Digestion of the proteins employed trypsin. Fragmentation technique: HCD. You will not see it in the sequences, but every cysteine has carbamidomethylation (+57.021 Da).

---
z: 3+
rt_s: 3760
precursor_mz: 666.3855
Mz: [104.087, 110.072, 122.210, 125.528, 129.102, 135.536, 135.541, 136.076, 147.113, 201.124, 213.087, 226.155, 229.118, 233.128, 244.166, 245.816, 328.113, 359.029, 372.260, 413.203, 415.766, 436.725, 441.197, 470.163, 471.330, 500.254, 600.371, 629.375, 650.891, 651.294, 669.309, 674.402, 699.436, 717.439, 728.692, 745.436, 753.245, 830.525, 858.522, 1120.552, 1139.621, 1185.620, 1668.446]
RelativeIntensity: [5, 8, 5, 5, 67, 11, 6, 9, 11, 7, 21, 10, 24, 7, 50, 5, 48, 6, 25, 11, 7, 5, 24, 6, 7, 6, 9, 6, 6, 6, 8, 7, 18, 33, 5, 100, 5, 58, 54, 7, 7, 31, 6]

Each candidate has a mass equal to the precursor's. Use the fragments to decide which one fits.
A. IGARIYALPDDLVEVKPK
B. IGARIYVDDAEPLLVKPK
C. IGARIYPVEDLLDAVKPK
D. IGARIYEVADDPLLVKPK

IGARIYALPDDLVEVKPK (A). Totals of matched b and y ions: 11 for A, 5 for B, 5 for C and 5 for D.

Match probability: 0.99
Ion assignments:
129.102 → y1-H2O
136.076 → imm. Y
147.113 → y1
201.124 → int DL-CO
213.087 → int PD
226.155 → y2-H2O
229.118 → int DL
244.166 → y2
328.113 → int PDD
372.260 → y3
441.197 → int LPDD
471.330 → y4
600.371 → y5
669.309 → int PDDLVE
674.402 → b6
699.436 → y6
717.439 → a7
745.436 → b7
830.525 → a8
858.522 → b8
1139.621 → y10
1185.620 → b11